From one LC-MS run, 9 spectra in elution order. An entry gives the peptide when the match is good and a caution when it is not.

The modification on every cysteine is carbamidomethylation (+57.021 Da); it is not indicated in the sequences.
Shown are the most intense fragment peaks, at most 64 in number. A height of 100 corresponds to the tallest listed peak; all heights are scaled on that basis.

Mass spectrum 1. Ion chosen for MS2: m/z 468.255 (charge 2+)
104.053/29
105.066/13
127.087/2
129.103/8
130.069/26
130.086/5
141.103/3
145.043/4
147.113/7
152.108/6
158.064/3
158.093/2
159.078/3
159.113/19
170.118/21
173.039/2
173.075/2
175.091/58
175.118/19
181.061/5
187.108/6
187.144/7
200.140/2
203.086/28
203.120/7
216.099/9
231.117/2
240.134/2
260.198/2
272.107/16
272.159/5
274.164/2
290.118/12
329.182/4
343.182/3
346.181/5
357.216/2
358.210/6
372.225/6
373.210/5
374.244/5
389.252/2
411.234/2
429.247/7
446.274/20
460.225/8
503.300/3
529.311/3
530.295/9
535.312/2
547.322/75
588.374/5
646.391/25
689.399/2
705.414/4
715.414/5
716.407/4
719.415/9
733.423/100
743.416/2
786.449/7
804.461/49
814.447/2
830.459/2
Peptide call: MASVTGK[hydroxyisobutyryl]R, probability 90%
Matched peaks: y1 = 175.118 | y2 = 389.252 | y3 = 446.274 | y4 = 547.322 | y4++ = 274.164 | y5 = 646.391 | y6 = 733.423 | y7 = 804.461 | b2 = 203.086 | b3 = 290.118 | y1-NH3 = 158.093 | y2-NH3 = 372.225 | y3-NH3 = 429.247 | y4-H2O = 529.311 | y4-NH3 = 530.295 | y6-H2O = 715.414 | y6-H2O++ = 358.210 | y7-H2O = 786.449 | b3-H2O = 272.107 | a2 = 175.091 | int(AS) = 159.078 | int(SV-CO) = 159.113 | int(SV) = 187.108 | int(TGK[hydroxyisobutyryl]) = 373.210 | imm(M) = 104.053

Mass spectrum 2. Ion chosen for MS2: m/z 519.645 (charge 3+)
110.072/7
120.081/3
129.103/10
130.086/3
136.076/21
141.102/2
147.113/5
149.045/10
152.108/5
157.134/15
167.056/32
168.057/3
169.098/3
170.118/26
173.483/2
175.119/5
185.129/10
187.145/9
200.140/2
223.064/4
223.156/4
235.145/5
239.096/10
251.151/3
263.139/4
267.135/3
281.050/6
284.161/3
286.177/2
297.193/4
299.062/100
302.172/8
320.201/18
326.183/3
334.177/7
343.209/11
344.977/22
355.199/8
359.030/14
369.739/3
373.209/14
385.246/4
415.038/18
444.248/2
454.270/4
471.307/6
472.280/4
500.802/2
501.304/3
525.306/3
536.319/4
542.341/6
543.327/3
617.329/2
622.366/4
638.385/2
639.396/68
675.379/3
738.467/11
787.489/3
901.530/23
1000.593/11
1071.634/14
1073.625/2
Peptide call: IASK[hydroxyisobutyryl]AVYVPAKPAR, probability 90%
Matched peaks: y1 = 175.119 | y3 = 343.209 | y4 = 471.307 | y5 = 542.341 | y6 = 639.396 | y6++ = 320.201 | y7 = 738.467 | y7++ = 369.739 | y8 = 901.530 | y9 = 1000.593 | y9++ = 500.802 | y10 = 1071.634 | y10++ = 536.319 | b2 = 185.129 | y3-NH3 = 326.183 | y6-NH3 = 622.366 | b6-H2O = 638.385 | a2 = 157.134 | int(PAK) = 297.193 | int(AVY) = 334.177 | int(ASK[hydroxyisobutyryl]-H2O) = 355.199 | int(ASK[hydroxyisobutyryl]) = 373.209 | int(K[hydroxyisobutyryl]AV) = 385.246 | int(ASK[hydroxyisobutyryl]A) = 444.248 | int(SK[hydroxyisobutyryl]AV) = 472.280 | imm(Y) = 136.076 | y9++ 13C = 501.304

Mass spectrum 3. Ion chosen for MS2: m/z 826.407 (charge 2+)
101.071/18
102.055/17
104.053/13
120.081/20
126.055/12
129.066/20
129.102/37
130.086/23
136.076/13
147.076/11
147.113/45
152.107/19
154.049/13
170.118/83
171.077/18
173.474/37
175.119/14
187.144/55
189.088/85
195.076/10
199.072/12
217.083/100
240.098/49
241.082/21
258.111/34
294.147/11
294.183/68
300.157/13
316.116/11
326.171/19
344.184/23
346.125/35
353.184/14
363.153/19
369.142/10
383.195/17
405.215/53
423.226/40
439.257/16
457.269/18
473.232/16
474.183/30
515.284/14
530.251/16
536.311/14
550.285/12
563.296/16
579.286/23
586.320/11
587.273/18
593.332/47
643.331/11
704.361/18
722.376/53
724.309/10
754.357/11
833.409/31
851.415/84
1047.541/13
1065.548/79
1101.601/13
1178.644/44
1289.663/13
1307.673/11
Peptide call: SEEQLK[hydroxyisobutyryl]EEGIEFK, probability 90%
Matched peaks: y1 = 147.113 | y2 = 294.183 | y3 = 423.226 | y4 = 536.311 | y5 = 593.332 | y6 = 722.376 | y7 = 851.415 | y8 = 1065.548 | y9 = 1178.644 | b2 = 217.083 | b3 = 346.125 | b4 = 474.183 | b5 = 587.273 | b8++ = 530.251 | y1-H2O = 129.102 | y1-NH3 = 130.086 | y3-H2O = 405.215 | y6-H2O = 704.361 | y7-H2O = 833.409 | y8-H2O = 1047.541 | y10-NH3 = 1289.663 | b2-H2O = 199.072 | a2 = 189.088 | int(EQ-H2O) = 240.098 | int(EQ) = 258.111 | int(EGI) = 300.157 | int(EEG) = 316.116 | int(K[hydroxyisobutyryl]E-H2O) = 326.171 | int(K[hydroxyisobutyryl]E) = 344.184 | int(LK[hydroxyisobutyryl]E-H2O) = 439.257 | int(LK[hydroxyisobutyryl]E) = 457.269 | imm(Q) = 101.071 | imm(E) = 102.055 | imm(F) = 120.081

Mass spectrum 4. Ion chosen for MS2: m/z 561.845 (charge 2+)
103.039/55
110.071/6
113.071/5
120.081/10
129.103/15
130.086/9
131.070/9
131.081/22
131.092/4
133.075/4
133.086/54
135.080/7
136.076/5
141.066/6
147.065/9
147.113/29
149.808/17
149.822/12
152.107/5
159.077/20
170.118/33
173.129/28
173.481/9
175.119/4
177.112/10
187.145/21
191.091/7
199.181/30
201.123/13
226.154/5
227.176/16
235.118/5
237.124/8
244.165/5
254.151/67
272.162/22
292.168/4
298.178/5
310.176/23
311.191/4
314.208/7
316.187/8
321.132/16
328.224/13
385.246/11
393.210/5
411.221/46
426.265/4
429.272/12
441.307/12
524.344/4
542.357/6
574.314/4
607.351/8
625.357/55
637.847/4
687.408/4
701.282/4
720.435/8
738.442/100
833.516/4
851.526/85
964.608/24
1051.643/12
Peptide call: ASLLLK[hydroxyisobutyryl]TYK, probability 90%
Matched peaks: y1 = 147.113 | y2 = 310.176 | y3 = 411.221 | y4 = 625.357 | y5 = 738.442 | y6 = 851.526 | y6++ = 426.265 | y7 = 964.608 | y8 = 1051.643 | b2 = 159.077 | b3 = 272.162 | b4 = 385.246 | y1-H2O = 129.103 | y1-NH3 = 130.086 | y2-H2O = 292.168 | y3-H2O = 393.210 | y4-H2O = 607.351 | y5-H2O = 720.435 | y6-H2O = 833.516 | b2-H2O = 141.066 | b3-H2O = 254.151 | a2 = 131.081 | a3 = 244.165 | int(SL-CO) = 173.129 | int(LL-CO) = 199.181 | int(SL) = 201.123 | int(LL) = 227.176 | int(K[hydroxyisobutyryl]T-H2O) = 298.178 | int(SLL) = 314.208 | int(K[hydroxyisobutyryl]T) = 316.187 | int(LK[hydroxyisobutyryl]) = 328.224 | int(LK[hydroxyisobutyryl]T) = 429.272 | int(LLK[hydroxyisobutyryl]) = 441.307 | int(LLK[hydroxyisobutyryl]T) = 542.357 | imm(Y) = 136.076

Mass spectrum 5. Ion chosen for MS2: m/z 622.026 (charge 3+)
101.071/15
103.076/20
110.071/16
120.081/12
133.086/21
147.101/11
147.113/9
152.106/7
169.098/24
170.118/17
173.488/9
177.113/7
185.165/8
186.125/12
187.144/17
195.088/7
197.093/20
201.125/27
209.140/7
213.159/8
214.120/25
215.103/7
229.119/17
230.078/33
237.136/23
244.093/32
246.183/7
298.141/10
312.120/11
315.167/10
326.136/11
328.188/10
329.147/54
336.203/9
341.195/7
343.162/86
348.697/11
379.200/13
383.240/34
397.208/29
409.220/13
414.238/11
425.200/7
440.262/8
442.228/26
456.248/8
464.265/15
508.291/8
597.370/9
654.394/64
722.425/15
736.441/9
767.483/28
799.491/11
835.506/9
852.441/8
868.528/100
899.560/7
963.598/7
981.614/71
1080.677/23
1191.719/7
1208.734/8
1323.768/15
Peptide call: VNDIVDQVITIGK[hydroxyisobutyryl]HVK, probability 90%
Matched peaks: y1 = 147.113 | y2 = 246.183 | y3 = 383.240 | y4 = 597.370 | y5 = 654.394 | y6 = 767.483 | y7 = 868.528 | y8 = 981.614 | y9 = 1080.677 | y10 = 1208.734 | y11 = 1323.768 | b2 = 214.120 | b3 = 329.147 | b4 = 442.228 | y8-H2O = 963.598 | y10-NH3 = 1191.719 | b2-NH3 = 197.093 | b3-NH3 = 312.120 | b4-NH3 = 425.200 | a2 = 186.125 | a4 = 414.238 | int(IV-CO) = 185.165 | int(DI-CO) = 201.125 | int(HV-CO) = 209.140 | int(IV) = 213.159 | int(VD) = 215.103 | int(DI) = 229.119 | int(ND) = 230.078 | int(HV) = 237.136 | int(DQ) = 244.093 | int(DIV) = 328.188 | int(NDI) = 343.162 | int(GK[hydroxyisobutyryl]H) = 409.220 | int(IVDQ) = 456.248 | int(GK[hydroxyisobutyryl]HV) = 508.291 | imm(Q) = 101.071 | imm(H) = 110.071

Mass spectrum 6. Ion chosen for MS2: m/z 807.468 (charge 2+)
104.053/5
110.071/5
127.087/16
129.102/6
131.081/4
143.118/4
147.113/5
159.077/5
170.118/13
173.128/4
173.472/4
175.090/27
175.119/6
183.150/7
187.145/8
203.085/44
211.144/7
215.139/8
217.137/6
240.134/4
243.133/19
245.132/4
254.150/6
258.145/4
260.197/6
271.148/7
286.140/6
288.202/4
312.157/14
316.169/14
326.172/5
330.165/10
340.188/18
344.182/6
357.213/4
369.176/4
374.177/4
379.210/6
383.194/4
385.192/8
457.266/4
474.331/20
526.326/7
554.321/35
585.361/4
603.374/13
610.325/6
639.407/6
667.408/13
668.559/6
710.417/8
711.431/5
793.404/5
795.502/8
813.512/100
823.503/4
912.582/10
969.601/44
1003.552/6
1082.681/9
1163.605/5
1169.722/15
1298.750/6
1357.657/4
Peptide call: AMLESIGVPLEK[hydroxyisobutyryl]LK, probability 90%
Matched peaks: y1 = 147.113 | y2 = 260.197 | y3 = 474.331 | y4 = 603.374 | y6 = 813.512 | y7 = 912.582 | y8 = 969.601 | y9 = 1082.681 | y10 = 1169.722 | y10++ = 585.361 | y11 = 1298.750 | b2 = 203.085 | b3 = 316.169 | y1-H2O = 129.102 | y6-H2O = 795.502 | a2 = 175.090 | int(PL-CO) = 183.150 | int(PL) = 211.144 | int(LE-CO) = 215.139 | int(ML-CO) = 217.137 | int(SIG-H2O) = 240.134 | int(LE) = 243.133 | int(ML) = 245.132 | int(GVP) = 254.150 | int(SIG) = 258.145 | int(LES-H2O) = 312.157 | int(EK[hydroxyisobutyryl]-H2O) = 326.172 | int(LES) = 330.165 | int(PLE) = 340.188 | int(EK[hydroxyisobutyryl]) = 344.182 | int(SIGV) = 357.213 | int(MLE) = 374.177 | int(LEK[hydroxyisobutyryl]) = 457.266 | int(PLEK[hydroxyisobutyryl]) = 554.321 | int(PLEK[hydroxyisobutyryl]L) = 667.408 | imm(M) = 104.053

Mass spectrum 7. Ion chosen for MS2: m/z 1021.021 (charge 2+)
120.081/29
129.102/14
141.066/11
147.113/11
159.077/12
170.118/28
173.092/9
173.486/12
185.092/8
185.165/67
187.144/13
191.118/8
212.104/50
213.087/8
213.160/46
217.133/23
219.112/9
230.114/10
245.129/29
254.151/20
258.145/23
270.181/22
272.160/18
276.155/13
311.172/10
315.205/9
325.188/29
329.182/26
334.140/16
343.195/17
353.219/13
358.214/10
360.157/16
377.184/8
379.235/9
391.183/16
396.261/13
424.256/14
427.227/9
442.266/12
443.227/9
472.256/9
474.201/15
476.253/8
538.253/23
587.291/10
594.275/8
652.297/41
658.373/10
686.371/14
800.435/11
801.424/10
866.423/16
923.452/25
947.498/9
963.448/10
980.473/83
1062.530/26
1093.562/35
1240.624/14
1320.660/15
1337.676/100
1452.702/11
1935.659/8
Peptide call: VLGTAFDPFLGGK[hydroxyisobutyryl]NFDEK, probability 90%
Matched peaks: y1 = 147.113 | y2 = 276.155 | y3 = 391.183 | y4 = 538.253 | y5 = 652.297 | y6 = 866.423 | y7 = 923.452 | y8 = 980.473 | y9 = 1093.562 | y10 = 1240.624 | y11 = 1337.676 | y12 = 1452.702 | b2 = 213.160 | b3 = 270.181 | b5 = 442.266 | b8 = 801.424 | y1-H2O = 129.102 | y2-H2O = 258.145 | y8-NH3 = 963.448 | y11-NH3 = 1320.660 | b4-H2O = 353.219 | b5-H2O = 424.256 | b13-H2O++ = 686.371 | a2 = 185.165 | int(GT-H2O) = 141.066 | int(GT) = 159.077 | int(TA) = 173.092 | int(DP-CO) = 185.092 | int(AF-CO) = 191.118 | int(GTA-H2O) = 212.104 | int(DP) = 213.087 | int(PF-CO) = 217.133 | int(AF) = 219.112 | int(GTA) = 230.114 | int(PF) = 245.129 | int(GK[hydroxyisobutyryl]) = 272.160 | int(K[hydroxyisobutyryl]N) = 329.182 | int(AFD) = 334.140 | int(PFL) = 358.214 | int(FDP) = 360.157 | int(GTAF) = 377.184 | int(GGK[hydroxyisobutyryl]N) = 443.227 | int(PFLGG) = 472.256 | int(K[hydroxyisobutyryl]NF) = 476.253 | imm(F) = 120.081

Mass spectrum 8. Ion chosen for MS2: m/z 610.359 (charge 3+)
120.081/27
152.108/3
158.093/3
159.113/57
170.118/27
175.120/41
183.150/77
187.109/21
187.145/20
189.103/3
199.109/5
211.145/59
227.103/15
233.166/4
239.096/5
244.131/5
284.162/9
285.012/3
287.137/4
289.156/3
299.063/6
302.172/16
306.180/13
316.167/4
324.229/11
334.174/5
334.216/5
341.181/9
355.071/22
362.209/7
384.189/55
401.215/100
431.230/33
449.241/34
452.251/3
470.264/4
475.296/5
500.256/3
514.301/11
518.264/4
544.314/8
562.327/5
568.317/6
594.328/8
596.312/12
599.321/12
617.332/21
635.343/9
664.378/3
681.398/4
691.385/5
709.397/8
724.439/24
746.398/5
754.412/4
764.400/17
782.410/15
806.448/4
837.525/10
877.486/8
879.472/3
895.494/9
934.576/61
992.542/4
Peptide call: SVFSK[hydroxyisobutyryl]FIPLIPIPER, probability 90%
Matched peaks: y1 = 175.120 | y3 = 401.215 | y4 = 514.301 | y5++ = 306.180 | y6 = 724.439 | y7 = 837.525 | y8 = 934.576 | b2 = 187.109 | b3 = 334.174 | b5 = 635.343 | b6 = 782.410 | b7 = 895.494 | b8 = 992.542 | y1-NH3 = 158.093 | y2-NH3 = 287.137 | y3-NH3 = 384.189 | y5-NH3 = 594.328 | b3-H2O = 316.167 | b5-H2O = 617.332 | b6-H2O = 764.400 | b7-H2O = 877.486 | b9-H2O++ = 544.314 | a2 = 159.113 | a6 = 754.412 | int(IP-CO) = 183.150 | int(PE-CO) = 199.109 | int(IP) = 211.145 | int(PE) = 227.103 | int(SK[hydroxyisobutyryl]-H2O) = 284.162 | int(SK[hydroxyisobutyryl]) = 302.172 | int(IPL) = 324.229 | int(K[hydroxyisobutyryl]F-CO) = 334.216 | int(K[hydroxyisobutyryl]F) = 362.209 | int(FSK[hydroxyisobutyryl]-H2O) = 431.230 | int(FSK[hydroxyisobutyryl]) = 449.241 | int(K[hydroxyisobutyryl]FI) = 475.296 | int(SK[hydroxyisobutyryl]FI) = 562.327 | int(FSK[hydroxyisobutyryl]F) = 596.312 | imm(F) = 120.081

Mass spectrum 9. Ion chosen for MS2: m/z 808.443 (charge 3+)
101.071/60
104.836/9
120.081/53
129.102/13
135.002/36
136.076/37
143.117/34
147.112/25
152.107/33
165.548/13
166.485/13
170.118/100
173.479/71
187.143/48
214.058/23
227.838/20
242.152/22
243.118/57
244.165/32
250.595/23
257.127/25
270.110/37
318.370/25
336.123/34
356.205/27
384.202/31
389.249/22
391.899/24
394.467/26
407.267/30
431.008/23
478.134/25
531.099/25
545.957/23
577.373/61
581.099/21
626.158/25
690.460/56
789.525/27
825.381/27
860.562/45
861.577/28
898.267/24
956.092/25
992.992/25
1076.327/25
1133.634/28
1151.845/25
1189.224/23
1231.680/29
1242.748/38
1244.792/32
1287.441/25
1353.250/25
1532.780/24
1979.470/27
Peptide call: YGDFGK[hydroxyisobutyryl]AVQQPDGLAVLGIFLK with an M+1 precursor, probability 40%
Matched peaks: y1 = 147.112 | y3 = 407.267 | y5 = 577.373 | y6 = 690.460 | y7 = 789.525 | y8 = 860.562 | y12 = 1242.748 | b3 = 336.123 | b7 = 825.381 | y1-H2O = 129.102 | int(GLA) = 242.152 | int(PDG) = 270.110 | imm(Q) = 101.071 | imm(F) = 120.081 | imm(Y) = 136.076

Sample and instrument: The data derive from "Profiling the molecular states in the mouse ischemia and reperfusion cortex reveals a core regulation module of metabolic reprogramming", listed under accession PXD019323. The specimen is from Mus musculus. The study examines how lactate accumulating during the ischemia stage of ischemic stroke affects brain injury through protein lysine lactylation. Label-free proteome and lactylproteome profiling compared mouse ischemic cortex from sham mice, mice after 6 h ischemia, and mice after 1.5 h ischemia plus 24 h reperfusion, with three replicates per group. Proteins were cut into peptides with trypsin. Spectra were recorded on Q Exactive Plus using HCD fragmentation.